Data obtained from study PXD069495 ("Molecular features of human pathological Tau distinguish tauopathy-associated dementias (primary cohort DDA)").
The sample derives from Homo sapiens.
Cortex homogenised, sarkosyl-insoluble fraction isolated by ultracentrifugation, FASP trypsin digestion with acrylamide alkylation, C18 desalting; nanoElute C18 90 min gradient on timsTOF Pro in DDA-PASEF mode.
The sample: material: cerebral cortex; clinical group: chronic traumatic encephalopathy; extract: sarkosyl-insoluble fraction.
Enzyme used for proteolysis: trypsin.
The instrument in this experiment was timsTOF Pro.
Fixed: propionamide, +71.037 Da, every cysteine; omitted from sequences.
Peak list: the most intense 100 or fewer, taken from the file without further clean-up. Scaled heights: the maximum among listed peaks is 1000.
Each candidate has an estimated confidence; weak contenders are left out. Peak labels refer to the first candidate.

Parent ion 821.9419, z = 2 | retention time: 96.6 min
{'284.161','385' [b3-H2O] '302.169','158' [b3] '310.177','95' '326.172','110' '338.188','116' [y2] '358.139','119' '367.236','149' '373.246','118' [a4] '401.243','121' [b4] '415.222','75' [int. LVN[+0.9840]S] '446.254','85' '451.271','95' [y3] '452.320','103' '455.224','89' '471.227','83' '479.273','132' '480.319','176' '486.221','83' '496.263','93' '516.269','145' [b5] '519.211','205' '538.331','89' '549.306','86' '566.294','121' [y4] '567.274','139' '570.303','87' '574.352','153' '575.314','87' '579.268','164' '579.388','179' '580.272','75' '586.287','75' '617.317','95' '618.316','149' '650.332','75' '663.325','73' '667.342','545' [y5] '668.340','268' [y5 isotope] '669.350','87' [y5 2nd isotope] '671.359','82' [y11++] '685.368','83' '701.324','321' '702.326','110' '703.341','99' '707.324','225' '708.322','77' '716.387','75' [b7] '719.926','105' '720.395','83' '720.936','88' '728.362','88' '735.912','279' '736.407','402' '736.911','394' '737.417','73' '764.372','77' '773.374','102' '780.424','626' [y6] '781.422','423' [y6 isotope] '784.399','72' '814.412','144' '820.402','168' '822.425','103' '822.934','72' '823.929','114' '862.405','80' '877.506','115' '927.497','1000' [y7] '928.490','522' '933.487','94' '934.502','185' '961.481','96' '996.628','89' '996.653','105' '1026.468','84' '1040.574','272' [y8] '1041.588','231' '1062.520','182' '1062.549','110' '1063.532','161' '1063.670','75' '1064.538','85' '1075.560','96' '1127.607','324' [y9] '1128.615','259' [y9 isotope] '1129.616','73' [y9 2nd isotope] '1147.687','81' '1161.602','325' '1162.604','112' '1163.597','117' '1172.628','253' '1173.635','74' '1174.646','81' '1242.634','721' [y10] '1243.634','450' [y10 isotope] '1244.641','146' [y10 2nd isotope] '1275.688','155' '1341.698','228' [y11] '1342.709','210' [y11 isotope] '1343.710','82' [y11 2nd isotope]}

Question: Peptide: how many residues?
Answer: Residue count: 14.

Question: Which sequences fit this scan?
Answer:
1. STLVN[+0.9840]SLFLTDLYR - secure

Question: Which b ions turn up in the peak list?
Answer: b3, b4, b5 and b7.